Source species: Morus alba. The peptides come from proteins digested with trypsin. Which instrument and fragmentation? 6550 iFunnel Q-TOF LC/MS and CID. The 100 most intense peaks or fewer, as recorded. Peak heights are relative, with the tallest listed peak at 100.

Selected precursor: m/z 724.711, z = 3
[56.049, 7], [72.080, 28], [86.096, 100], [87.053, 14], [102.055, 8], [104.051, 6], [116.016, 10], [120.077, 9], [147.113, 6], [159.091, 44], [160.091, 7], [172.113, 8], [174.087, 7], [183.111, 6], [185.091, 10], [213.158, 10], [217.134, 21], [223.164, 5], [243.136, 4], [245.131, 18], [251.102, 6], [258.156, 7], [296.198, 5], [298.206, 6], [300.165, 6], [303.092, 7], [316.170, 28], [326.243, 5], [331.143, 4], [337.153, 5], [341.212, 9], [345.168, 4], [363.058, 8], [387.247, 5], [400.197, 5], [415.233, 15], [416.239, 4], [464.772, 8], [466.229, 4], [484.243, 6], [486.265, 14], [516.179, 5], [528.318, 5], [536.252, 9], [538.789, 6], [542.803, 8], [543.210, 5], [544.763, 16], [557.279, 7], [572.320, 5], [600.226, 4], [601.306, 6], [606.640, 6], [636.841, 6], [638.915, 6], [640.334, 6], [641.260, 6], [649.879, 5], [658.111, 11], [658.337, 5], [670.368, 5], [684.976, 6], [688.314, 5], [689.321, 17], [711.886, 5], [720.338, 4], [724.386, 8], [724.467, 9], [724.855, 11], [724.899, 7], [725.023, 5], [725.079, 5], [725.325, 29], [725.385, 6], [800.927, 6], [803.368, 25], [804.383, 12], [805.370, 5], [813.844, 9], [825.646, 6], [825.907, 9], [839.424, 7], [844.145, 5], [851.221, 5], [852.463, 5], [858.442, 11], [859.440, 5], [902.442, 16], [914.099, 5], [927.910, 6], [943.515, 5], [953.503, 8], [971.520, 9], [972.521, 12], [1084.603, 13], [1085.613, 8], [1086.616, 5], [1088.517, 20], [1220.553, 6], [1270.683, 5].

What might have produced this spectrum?
MLAVLESNILWVNPDC[+57.0215]GLK
Est. probability: 99%
Other contenders: none

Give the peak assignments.
imm(L/I) (86.096), imm(W) (159.091), b3+ (316.170), imm(V) (72.080), y7+ (803.368), a2+ (217.134), y9+ (1088.517), b2+ (245.131), y6+ (689.321), y8+ (902.442), y9++ (544.763), b4+ (415.233), b10+ (1084.603), b8+ (858.442), int(VL) (213.158), b9+ (971.520), y9-NH3++ (536.252), b10+ 13C (1085.613), imm(E) (102.055), b9-H2O+ (953.503), imm(M) (104.051), y10++ (601.306), y1+ (147.113), int(WVN) (400.197), b10+ 13C2 (1086.616), b5+ (528.318), b8+ 13C (859.440), b11+ (1270.683), int(C[+57.0215]GL) (331.143), int(LE) (243.136), y6++ (345.168), b4+ 13C (416.239)

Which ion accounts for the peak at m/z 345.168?
It is y6++ at m/z 345.168: the last 6 residues (PDCGLK), charge 2+.

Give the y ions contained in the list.
y1, y6, y7, y8, y9 and y10.

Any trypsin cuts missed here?
Missed cleavages: none.

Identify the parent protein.
5-methyltetrahydropteroyltriglutamate--homocysteine S-methyltransferase (A0A7M1Y783), residues 718 to 736 (not unique: other genes encoding it, 1).